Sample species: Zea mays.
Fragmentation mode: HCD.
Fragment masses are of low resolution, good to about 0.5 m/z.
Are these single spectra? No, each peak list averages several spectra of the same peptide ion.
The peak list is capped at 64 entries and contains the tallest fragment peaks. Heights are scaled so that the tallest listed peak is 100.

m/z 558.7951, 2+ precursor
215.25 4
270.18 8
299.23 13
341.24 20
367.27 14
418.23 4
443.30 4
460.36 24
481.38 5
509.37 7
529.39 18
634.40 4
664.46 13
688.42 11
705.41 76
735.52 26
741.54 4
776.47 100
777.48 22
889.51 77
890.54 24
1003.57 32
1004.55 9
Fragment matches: 460.36 is y4 | 705.41 is y6 | 776.47 is y7 | 889.51 is y8 | 1003.57 is y9 | 341.24 is b3 | 270.18 is y2-H2O | 443.30 is y4-NH3 | 688.42 is y6-NH3 | 509.37 is b5-NH3 | 777.48 is y7 iso1 | 890.54 is y8 iso1 | 1004.55 is y9 iso1
Proposed sequence: INLANMGDLR
Conf.: 0.99
Other candidates: nothing close
Modifications: none
Formula: C46H81N15O15S
Stretches of unproven order: N5-M6, G7-R10